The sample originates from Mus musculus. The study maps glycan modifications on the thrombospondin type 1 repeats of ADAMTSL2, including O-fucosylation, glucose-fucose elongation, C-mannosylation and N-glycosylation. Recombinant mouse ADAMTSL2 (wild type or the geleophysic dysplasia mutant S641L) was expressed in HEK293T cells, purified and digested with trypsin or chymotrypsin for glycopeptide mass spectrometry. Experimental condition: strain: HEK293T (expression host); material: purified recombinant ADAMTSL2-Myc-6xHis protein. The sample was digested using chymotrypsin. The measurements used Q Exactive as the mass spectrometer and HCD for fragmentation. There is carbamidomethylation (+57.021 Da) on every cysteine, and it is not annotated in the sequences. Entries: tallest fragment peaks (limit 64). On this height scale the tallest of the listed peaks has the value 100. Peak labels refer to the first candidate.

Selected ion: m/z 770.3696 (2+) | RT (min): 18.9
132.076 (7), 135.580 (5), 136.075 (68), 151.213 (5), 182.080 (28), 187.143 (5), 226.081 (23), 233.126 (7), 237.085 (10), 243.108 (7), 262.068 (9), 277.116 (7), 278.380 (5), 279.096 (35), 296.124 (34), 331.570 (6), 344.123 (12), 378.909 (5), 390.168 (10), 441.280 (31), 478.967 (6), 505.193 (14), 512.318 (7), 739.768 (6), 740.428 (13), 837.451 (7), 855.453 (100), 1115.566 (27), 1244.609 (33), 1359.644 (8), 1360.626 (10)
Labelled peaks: 182.080 is y1 +Y, 296.124 is y2 +N, 441.280 is b5, 512.318 is b6 +A, 740.428 is b8 +LD, 855.453 is b9 +D, 1115.566 is b11 +PY, 1244.609 is b12 +E, 279.096 is y2-NH3, 837.451 is b9-H2O, 505.193 is internal DPYE, 136.075 is imm Y
Assignment: KGVGVALDDPYENY
ID confidence: 99%
Chemical formula: C69H102N16O24
Calculated mass: 1538.7253 Da
Precursor error: -0.4 ppm
Explained intensity: 72%
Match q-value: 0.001
Source protein: Calcium homeostasis endoplasmic reticulum protein (Cherp, Q8CGZ0)
Order taken from the database: K1-V5, L7-D8, P10-Y11